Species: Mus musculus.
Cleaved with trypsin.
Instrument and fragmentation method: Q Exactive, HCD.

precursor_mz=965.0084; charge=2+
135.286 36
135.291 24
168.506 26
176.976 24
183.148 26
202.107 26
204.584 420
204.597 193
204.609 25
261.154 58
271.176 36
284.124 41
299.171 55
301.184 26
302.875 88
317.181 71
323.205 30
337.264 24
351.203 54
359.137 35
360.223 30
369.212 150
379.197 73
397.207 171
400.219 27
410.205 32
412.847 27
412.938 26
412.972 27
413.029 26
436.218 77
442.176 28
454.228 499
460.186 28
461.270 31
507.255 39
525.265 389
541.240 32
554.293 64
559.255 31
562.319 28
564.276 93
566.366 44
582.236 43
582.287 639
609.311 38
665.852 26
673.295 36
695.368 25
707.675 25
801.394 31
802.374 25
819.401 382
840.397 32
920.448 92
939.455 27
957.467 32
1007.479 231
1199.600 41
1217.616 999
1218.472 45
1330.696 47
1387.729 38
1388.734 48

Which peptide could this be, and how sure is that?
{"QATLGAGLPISTPC[+57.0215]TTVNK": 0.99}

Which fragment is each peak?
261.154: y2; 360.223: y3; 461.270: y4; 562.319: y5; 819.401: y7; 920.448: y8; 1007.479: y9; 1217.616: y11; 609.311: y11 2+; 1330.696: y12; 665.852: y12 2+; 1387.729: y13; 801.394: y7-H2O; 802.374: y7-NH3; 1199.600: y11-H2O; 284.124: b3-NH3; 397.207: b4-NH3; 454.228: b5-NH3; 525.265: b6-NH3; 582.287: b7-NH3; 695.368: b8-NH3; 299.171: int LGAG; 359.137: int TPC[+57.0215]; 460.186: int TPC[+57.0215]T; 559.255: int PC[+57.0215]TTV; 673.295: int PC[+57.0215]TTVN; 1388.734: y13 isotope

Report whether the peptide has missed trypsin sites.
Missed cleavages: none.

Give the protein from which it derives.
Acetyl-CoA acetyltransferase, mitochondrial (Acat1, Q8QZT1), residues 103 to 121.